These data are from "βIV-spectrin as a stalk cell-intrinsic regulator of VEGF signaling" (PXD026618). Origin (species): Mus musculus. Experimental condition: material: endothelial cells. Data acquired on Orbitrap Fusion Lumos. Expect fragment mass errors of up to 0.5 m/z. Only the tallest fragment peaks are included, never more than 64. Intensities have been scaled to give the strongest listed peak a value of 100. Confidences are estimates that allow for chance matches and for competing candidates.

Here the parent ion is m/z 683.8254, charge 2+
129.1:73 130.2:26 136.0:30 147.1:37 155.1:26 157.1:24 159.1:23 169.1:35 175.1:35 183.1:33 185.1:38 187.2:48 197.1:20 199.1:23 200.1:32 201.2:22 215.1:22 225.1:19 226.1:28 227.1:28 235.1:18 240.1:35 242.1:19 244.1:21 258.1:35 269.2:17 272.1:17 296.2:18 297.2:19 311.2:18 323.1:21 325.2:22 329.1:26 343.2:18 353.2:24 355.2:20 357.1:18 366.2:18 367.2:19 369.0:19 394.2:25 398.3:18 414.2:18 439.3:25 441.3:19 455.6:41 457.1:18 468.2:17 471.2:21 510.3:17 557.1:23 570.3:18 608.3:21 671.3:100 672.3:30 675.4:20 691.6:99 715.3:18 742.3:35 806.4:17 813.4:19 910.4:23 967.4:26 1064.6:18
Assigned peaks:
y_1	175.1
y_2	272.1
y_3	343.2
y_7	671.3
y_8	742.3
y_9	813.4
y_10	910.4
y_10 2+	455.6
y_12	1064.6
b_4	457.1
y_1-H2O	157.1
y_3-H2O	325.2
y_11 or b_10	967.4
y_7 iso1	672.3
Top hit: (ac)-MEPGPAAPSSGAPR
Conf.: very strong
Elemental formula: C57H91N17O20S
Calculated monoisotopic mass: 1365.6347 Da
Mass error: +1.1 ppm
Share of listed intensity explained: 25%
Cleavages seen: 8 of 13
Measured neutral mass: 1365.636 Da
Residues the ladder does not order: M1-E2, P3-G4, P8-G11